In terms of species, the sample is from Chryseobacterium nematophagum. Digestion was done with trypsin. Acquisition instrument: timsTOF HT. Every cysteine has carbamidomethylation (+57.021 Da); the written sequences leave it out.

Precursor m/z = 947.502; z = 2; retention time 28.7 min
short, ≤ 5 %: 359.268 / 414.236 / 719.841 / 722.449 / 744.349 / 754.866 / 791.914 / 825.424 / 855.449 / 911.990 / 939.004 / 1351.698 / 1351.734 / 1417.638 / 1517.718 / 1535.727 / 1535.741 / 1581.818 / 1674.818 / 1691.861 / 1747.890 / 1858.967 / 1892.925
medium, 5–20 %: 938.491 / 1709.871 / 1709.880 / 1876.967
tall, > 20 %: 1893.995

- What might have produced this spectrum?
  1. AIQTENSENGKYTVIVK (prob. 99%)

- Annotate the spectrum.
  359.268 → y3
722.449 → y6
1351.734 → y12
1581.818 → y14
1709.871 → y15
855.449 → y15(2+)
911.990 → y16(2+)
414.236 → b4
744.349 → b7
1535.727 → b14
1747.890 → b16
1691.861 → y15-18
1517.718 → b14-18
938.491 → parent-18(2+)
939.004 → parent-17(2+)
1893.995 → parent

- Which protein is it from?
  Dipeptidyl-peptidase (D1631_02790, A0A3M7TD27), residues 157 to 173 (not unique: other genes encoding it, 1).

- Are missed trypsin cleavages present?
  1; cleavage was missed after K11.

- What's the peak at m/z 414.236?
  m/z 414.236 is due to b4, that is, the first 4 residues (AIQT), charge 1+.